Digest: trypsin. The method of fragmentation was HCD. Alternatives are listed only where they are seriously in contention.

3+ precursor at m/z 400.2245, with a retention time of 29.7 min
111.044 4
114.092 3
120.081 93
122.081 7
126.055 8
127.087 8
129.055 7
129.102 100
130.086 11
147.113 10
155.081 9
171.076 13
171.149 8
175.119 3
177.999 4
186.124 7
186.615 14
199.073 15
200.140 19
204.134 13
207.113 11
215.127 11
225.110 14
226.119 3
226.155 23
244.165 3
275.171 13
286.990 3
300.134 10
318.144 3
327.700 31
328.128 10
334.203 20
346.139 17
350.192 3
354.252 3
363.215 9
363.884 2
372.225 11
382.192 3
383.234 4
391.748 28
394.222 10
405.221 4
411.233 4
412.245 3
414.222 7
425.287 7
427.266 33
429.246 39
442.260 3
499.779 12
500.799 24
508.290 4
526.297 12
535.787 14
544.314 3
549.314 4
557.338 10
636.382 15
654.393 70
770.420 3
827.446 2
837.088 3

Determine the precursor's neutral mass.
1197.652 Da, from (m/z − 1.00728) × 3.

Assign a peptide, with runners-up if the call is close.
(-17.03)-QSFAKPKGPAGK, probability 99%

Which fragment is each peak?
imm(F) = 120.081, internal GP-CO = 127.087, y1-H2O = 129.102, y1-NH3 = 130.086, y1 = 147.113, internal GP = 155.081, a2 = 171.076, y2-H2O = 186.124, y4²⁺ = 186.615, b2 = 199.073, internal AK = 200.140, y2 = 204.134, y5²⁺ = 215.127, internal GPA = 226.119, internal KP = 226.155, y3 = 275.171, a3 = 318.144, y7²⁺ = 327.700, b3-H2O = 328.128, y10³⁺ = 334.203, b3 = 346.139, internal KPK = 354.252, y11³⁺ = 363.215, y4 = 372.225, y8-NH3²⁺ = 383.234, y8²⁺ = 391.748, parent-H2O³⁺ = 394.222, b8-H2O²⁺ = 405.221, b8²⁺ = 414.222, internal AKPK = 425.287, y9²⁺ = 427.266, y5 = 429.246, y10²⁺ = 500.799, internal PKGPAG = 508.290, y11²⁺ = 544.314, y6 = 557.338, y7 = 654.393, b7 = 770.420, b8 = 827.446